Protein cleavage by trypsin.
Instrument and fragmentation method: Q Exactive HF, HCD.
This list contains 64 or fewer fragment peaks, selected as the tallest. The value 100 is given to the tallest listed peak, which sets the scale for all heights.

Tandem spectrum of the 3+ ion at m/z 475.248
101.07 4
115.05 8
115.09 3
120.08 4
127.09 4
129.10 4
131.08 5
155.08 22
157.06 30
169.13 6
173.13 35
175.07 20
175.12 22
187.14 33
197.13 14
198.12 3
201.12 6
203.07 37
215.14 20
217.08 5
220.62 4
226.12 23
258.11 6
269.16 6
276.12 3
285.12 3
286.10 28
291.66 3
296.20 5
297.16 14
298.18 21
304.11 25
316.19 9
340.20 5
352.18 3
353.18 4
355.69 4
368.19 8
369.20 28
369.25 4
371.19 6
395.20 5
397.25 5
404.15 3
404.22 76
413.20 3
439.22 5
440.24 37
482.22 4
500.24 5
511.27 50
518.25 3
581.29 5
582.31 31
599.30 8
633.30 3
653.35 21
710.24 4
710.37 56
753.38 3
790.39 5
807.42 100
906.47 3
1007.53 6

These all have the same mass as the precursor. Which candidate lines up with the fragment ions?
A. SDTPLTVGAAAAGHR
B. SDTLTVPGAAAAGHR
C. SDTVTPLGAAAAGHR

Choice B, SDTLTVPGAAAAGHR.

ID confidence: confident, 99%
Peaks accounted for: y1 at 175.12 | y3 at 369.20 | y4 at 440.24 | y4 2+ at 220.62 | y5 at 511.27 | y6 at 582.31 | y6 2+ at 291.66 | y7 at 653.35 | y8 at 710.37 | y8 2+ at 355.69 | y9 at 807.42 | y9 2+ at 404.22 | y11 at 1007.53 | b2 at 203.07 | b3 at 304.11 | b5 at 518.25 | y3-NH3 at 352.18 | y9-NH3 at 790.39 | b3-H2O at 286.10 | b5-H2O at 500.24 | b6-H2O at 599.30 | b8-H2O at 753.38 | a2 at 175.07 | a3 at 276.12 | int(PG-CO) at 127.09 | int(PG) at 155.08 | int(VP-CO) at 169.13 | int(TV-CO) at 173.13 | int(TL-CO) at 187.14 | int(VP) at 197.13 | int(TV) at 201.12 | int(TL) at 215.14 | int(DT) at 217.08 | int(PGA) at 226.12 | int(PGAA) at 297.16 | int(TVP) at 298.18 | int(TLT) at 316.19 | int(PGAAA) at 368.19